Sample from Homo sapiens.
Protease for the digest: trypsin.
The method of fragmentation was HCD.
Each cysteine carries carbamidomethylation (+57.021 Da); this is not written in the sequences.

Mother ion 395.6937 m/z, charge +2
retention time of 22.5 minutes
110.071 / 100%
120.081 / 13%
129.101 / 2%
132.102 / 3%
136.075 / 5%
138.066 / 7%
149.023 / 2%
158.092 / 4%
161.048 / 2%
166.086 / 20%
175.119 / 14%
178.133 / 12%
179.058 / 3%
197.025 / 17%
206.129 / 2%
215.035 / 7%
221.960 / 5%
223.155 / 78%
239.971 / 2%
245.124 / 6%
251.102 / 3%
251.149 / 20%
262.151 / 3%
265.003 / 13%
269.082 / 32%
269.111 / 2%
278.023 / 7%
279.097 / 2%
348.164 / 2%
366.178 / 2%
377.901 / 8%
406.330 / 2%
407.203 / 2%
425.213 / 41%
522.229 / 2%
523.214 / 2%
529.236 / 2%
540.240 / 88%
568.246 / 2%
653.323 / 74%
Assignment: HIDYSR
Confidence: secure
Elemental formula: C34H51N11O11; Calculated monoisotopic mass: 789.3770 Da; Mass error: -5.2 ppm; Share of listed intensity explained: 73%; Taxon: Homo sapiens; Measured neutral mass: 789.373 Da; Order taken from the database: none
Ion assignments:
110.071 / 100% <immonium H>
120.081 / 13% <none>
129.101 / 2% <none>
132.102 / 3% <none>
136.075 / 5% <immonium Y>
138.066 / 7% <none>
149.023 / 2% <none>
158.092 / 4% <y1-NH3+>
161.048 / 2% <none>
166.086 / 20% <none>
175.119 / 14% <y1+>
178.133 / 12% <none>
179.058 / 3% <none>
197.025 / 17% <none>
206.129 / 2% <none>
215.035 / 7% <none>
221.960 / 5% <none>
223.155 / 78% <a2+>
239.971 / 2% <none>
245.124 / 6% <y2-NH3+>
251.102 / 3% <internal-YS>
251.149 / 20% <b2+>
262.151 / 3% <y2+>
265.003 / 13% <none>
269.082 / 32% <none>
269.111 / 2% <none>
278.023 / 7% <none>
279.097 / 2% <internal-DY>
348.164 / 2% <b3-H2O+>
366.178 / 2% <b3+>
377.901 / 8% <none>
406.330 / 2% <none>
407.203 / 2% <y3-H2O+>
425.213 / 41% <y3+>
522.229 / 2% <y4-H2O+>
523.214 / 2% <y4-NH3+>
529.236 / 2% <b4+>
540.240 / 88% <y4+>
568.246 / 2% <none>
653.323 / 74% <y5+>